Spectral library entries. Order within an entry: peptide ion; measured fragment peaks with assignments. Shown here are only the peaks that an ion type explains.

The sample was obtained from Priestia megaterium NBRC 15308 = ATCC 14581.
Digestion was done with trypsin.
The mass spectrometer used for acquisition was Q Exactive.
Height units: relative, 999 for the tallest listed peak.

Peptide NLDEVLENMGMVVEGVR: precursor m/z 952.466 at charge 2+
peak(158.0919, 150) = y_1-NH3
peak(175.1191, 445) = y_1
peak(200.1395, 662) = a_2
peak(201.1225, 126) = int LD-CO
peak(211.1071, 435) = b_2-NH3
peak(217.0817, 85) = int DE-CO
peak(228.1340, 689) = b_2
peak(229.1184, 222) = int LD
peak(243.1336, 55) = int LE
peak(245.0767, 454) = int DE
peak(314.1826, 80) = y_3-NH3
peak(325.1501, 147) = b_3-H2O
peak(326.1338, 185) = b_3-NH3
peak(331.2082, 897) = y_3
peak(343.1615, 205) = b_3
peak(344.1454, 244) = int DEV
peak(358.1595, 89) = int LDE
peak(442.2381, 58) = y_4-H2O
peak(455.1765, 81) = b_4-NH3
peak(460.2513, 310) = y_4
peak(472.2056, 232) = b_4
peak(559.3200, 410) = y_5
peak(658.3868, 234) = y_6
peak(789.4194, 61) = y_7
peak(846.4486, 999) = y_8
peak(977.4864, 359) = y_9
peak(1074.5114, 133) = y_10-NH3
peak(1091.5345, 451) = y_10
peak(1220.5796, 646) = y_11
peak(1333.6592, 827) = y_12
peak(1432.7209, 89) = y_13
Confidence: 0.99

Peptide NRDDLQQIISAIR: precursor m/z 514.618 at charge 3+
peak(112.0870, 25) = Imm-R-NH3
peak(157.1332, 46) = int AI-CO
peak(158.0922, 74) = y_1-NH3
peak(173.1286, 27) = int IS-CO
peak(175.1189, 341) = y_1
peak(183.1125, 49) = int IS-H2O
peak(185.1285, 27) = int AI
peak(201.1234, 43) = int IS
peak(214.1551, 21) = int LQ-CO
peak(242.1493, 27) = int LQ
peak(254.1247, 51) = b_2-NH3
peak(254.1497, 85) = int ISA-H2O
peak(271.1502, 45) = b_2
peak(271.1765, 110) = y_2-NH3
peak(272.1581, 56) = int ISA
peak(288.2036, 57) = y_2
peak(307.6485, 20) = b_5^2+
peak(342.2130, 40) = y_3-NH3
peak(359.2402, 109) = y_3
peak(385.2442, 22) = int IISA
peak(386.1777, 53) = b_3
peak(427.1949, 21) = b_7-NH3^2+
peak(446.2717, 626) = y_4
peak(484.1791, 65) = b_4-NH3
peak(501.2047, 999) = b_4
peak(541.3445, 35) = y_5-H2O
peak(542.3339, 43) = y_5-NH3
peak(559.3560, 897) = y_5
peak(586.2947, 196) = a_5
peak(597.2654, 24) = b_5-NH3
peak(614.2889, 457) = b_5
peak(672.4398, 270) = y_6
peak(714.3541, 61) = a_6
peak(725.3246, 73) = b_6-NH3
peak(742.3479, 369) = b_6
peak(782.4869, 48) = y_7-H2O
peak(783.4744, 40) = y_7-NH3
peak(800.4994, 133) = y_7
peak(842.4094, 88) = a_7
peak(853.3778, 56) = b_7-NH3
peak(870.4044, 332) = b_7
Confidence: 0.99

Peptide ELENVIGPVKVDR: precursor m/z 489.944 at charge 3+
peak(102.0554, 157) = a_1
peak(112.0871, 44) = Imm-R-NH3
peak(127.0866, 118) = int GP-CO
peak(155.0814, 182) = int GP
peak(158.0927, 52) = y_1-NH3
peak(169.1334, 107) = int PV-CO
peak(175.1187, 519) = y_1
peak(186.1237, 164) = int NV-CO
peak(197.1284, 548) = int PV
peak(214.1181, 86) = int NV
peak(215.1390, 214) = a_2
peak(225.1232, 131) = b_2-H2O
peak(226.0825, 102) = int EN-H2O
peak(243.1334, 29) = b_2
peak(244.0921, 130) = int EN
peak(254.1492, 34) = int GPV
peak(290.1441, 48) = y_2
peak(389.2139, 143) = y_3
peak(517.3086, 280) = y_4
peak(616.3774, 136) = y_5
peak(713.4303, 382) = y_6
peak(770.4509, 999) = y_7
peak(883.5325, 256) = y_8
Confidence: 0.99

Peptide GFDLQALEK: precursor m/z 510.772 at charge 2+
peak(84.0449, 23) = Imm-E-H2O
peak(84.0813, 85) = Imm-K-NH3
peak(86.0969, 233) = Imm-L/I
peak(101.0713, 31) = Imm-Q
peak(102.0552, 16) = Imm-E
peak(120.0809, 936) = Imm-F
peak(129.1022, 126) = y_1-H2O
peak(130.0863, 76) = y_1-NH3
peak(147.1124, 80) = y_1
peak(157.1337, 16) = int AL-CO
peak(177.1021, 999) = a_2
peak(185.1280, 11) = int AL
peak(201.1228, 68) = int DL-CO
peak(205.0970, 178) = b_2
peak(215.1379, 14) = int LE-CO
peak(229.1177, 17) = int DL
peak(243.1341, 11) = int LE
peak(258.1457, 47) = y_2-H2O
peak(263.1029, 26) = int FD
peak(276.1553, 27) = y_2
peak(313.1870, 19) = int LQA
peak(320.1236, 74) = b_3
peak(357.1773, 18) = int DLQ
peak(389.2376, 14) = y_3
peak(428.2161, 16) = int DLQA
peak(460.2771, 42) = y_4
peak(571.3066, 23) = y_5-NH3
Confidence: 0.99

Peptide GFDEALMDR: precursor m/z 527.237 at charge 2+
peak(84.0449, 57) = Imm-E-H2O
peak(86.0969, 617) = Imm-L/I
peak(102.0552, 29) = Imm-E
peak(112.0871, 12) = Imm-R-NH3
peak(120.0809, 999) = Imm-F
peak(158.0923, 16) = y_1-NH3
peak(175.1188, 192) = y_1
peak(177.1020, 827) = a_2
peak(205.0974, 176) = b_2
peak(217.0820, 33) = int DE-CO
peak(245.0770, 76) = int DE
peak(263.1034, 39) = int FD
peak(273.1195, 15) = y_2-NH3
peak(290.1443, 47) = y_2
peak(320.1230, 33) = b_3
peak(421.1857, 80) = y_3
peak(534.2684, 56) = y_4
peak(605.3069, 64) = y_5
Confidence: 0.99